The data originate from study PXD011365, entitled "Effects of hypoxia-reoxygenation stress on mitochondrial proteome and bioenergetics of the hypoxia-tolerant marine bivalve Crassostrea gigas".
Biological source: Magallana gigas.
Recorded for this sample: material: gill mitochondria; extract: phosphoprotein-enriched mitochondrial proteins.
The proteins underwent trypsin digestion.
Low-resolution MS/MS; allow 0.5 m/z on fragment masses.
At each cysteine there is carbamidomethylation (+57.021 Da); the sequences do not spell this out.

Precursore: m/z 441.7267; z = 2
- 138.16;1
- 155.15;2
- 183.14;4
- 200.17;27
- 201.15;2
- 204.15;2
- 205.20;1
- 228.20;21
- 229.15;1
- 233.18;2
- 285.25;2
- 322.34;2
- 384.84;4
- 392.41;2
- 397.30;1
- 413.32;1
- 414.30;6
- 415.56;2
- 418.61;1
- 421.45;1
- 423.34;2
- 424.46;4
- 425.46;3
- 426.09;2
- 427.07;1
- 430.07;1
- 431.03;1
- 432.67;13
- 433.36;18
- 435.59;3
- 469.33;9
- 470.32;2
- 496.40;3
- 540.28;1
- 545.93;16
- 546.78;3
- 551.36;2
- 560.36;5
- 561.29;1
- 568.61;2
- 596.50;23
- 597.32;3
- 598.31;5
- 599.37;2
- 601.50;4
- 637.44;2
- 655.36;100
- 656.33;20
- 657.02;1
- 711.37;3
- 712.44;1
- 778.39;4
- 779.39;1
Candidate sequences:
1. NLGEFFR | near certain
PTMs: none; Calculated monoisotopic mass: 881.4396 Da; Precursor mass error: -0.8 ppm; Intensity explained: 60%; Backbone bonds with an ion: 4 of 6; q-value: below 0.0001; Residues the ladder does not order: F5-R7
Assignments:
200.17: a2
228.20: b2
384.84: y6²⁺
414.30: b4
432.67: p-H2O²⁺
469.33: y3
470.32: y3 iso1
598.31: y4
599.37: y4 iso1
637.44: y5-H2O
655.36: y5
656.33: y5 iso1